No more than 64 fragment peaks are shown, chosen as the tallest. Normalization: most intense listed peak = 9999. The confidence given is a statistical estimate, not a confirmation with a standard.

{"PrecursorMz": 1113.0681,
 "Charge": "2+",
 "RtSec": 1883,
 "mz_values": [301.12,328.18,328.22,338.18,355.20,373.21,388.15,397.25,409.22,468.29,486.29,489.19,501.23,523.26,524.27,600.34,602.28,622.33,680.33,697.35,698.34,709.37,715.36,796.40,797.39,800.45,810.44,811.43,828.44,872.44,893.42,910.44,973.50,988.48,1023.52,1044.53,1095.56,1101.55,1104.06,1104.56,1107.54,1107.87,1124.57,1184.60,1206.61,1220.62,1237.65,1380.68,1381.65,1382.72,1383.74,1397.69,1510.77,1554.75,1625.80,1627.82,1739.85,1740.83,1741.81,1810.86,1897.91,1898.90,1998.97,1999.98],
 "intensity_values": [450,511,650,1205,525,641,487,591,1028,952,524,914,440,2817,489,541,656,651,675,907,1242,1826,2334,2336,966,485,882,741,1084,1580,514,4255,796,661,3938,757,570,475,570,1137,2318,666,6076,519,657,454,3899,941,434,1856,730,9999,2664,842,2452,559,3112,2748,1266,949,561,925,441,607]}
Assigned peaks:
1397.69 → y12+
1124.57 → y10+
910.44 → y8+
1023.52 → y9+
1237.65 → y11+
1739.85 → y15+
523.26 → y4+
1510.77 → y13+
1625.80 → y14+
796.40 → y7+
715.36 → b7+
1107.54 → y10-NH3+
709.37 → y6+
698.34 → b7-NH3+
338.18 → y2+
1104.56 → precursor-NH3++
828.44 → b8+
409.22 → y3+
468.29 → b5-H2O+
1810.86 → y16+
1380.68 → y12-NH3+
1898.90 → y17+ M+1
697.35 → b7-H2O+
810.44 → b8-H2O+
811.43 → b8-NH3+
988.48 → b9+
622.33 → y5+
328.22 → b3+
373.21 → LTSA internal
1999.98 → y18+ M+1
397.25 → b4-H2O+
1104.06 → precursor-H2O++
1897.91 → y17+
600.34 → b6+
486.29 → b5+
1184.60 → b11-H2O+
893.42 → y8-NH3+
388.15 → SAND internal
800.45 → a8+
1101.55 → b10+
1220.62 → y11-NH3+
301.12 → AND internal
1998.97 → y18+
Best candidate: LLTSANDIC(+57.02)LTLNSSVNAYR, 0.50 or ILTSANDIC(+57.02)LTLNSSVNAYR, 0.50
Leucine and isoleucine cannot be told apart here.
Observed mass: 2224.122 Da

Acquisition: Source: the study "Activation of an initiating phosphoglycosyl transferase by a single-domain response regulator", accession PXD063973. In terms of species, the sample is from Myxococcus xanthus DK 1622. Sample details: strain: DK1622 background; material: cells. Digestion protease: trypsin. Recorded with HCD fragmentation (instrument: Orbitrap Exploris 480).